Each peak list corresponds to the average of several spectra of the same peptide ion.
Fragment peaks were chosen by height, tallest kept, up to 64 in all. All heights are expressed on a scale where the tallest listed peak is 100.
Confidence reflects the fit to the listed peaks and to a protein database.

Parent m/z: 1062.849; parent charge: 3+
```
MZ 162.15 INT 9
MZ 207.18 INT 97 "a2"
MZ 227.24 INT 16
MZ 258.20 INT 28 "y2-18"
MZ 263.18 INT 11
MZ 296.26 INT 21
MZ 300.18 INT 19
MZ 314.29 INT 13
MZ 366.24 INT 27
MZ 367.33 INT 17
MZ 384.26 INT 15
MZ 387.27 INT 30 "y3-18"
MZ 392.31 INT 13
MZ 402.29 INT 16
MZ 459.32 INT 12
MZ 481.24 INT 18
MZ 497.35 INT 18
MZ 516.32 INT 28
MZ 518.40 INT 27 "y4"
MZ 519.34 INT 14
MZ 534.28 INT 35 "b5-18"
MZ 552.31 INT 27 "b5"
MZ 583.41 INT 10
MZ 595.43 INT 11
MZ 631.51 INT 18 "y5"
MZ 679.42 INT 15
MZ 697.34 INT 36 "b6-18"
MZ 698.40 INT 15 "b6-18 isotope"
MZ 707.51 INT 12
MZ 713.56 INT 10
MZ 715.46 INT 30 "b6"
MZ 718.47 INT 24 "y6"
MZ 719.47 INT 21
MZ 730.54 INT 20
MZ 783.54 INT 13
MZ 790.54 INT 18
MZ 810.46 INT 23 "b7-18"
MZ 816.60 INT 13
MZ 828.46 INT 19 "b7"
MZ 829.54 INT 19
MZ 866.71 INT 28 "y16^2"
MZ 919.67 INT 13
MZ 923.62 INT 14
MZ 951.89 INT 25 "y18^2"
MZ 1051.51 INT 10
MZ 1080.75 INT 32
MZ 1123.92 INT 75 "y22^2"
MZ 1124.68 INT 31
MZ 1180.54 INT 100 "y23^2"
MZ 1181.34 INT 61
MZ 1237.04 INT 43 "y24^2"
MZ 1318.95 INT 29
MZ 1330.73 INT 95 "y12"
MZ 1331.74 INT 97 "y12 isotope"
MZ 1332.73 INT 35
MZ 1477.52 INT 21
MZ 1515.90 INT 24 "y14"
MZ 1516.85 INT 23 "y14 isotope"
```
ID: SFDSDYILSVASGITDGKPSNNEASLIEEK
Match probability: 90%
Modifications: none | Calculated mass: 3185.5252 Da | Residues the ladder does not order: S1-D5, S9-S12, G13-I14, T15-D16, G17-K18, P19-A24, I27-K30

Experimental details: Sample: Zea mays. For these spectra the fragmentation method was HCD. Low-resolution MS/MS; allow 0.5 m/z on fragment masses.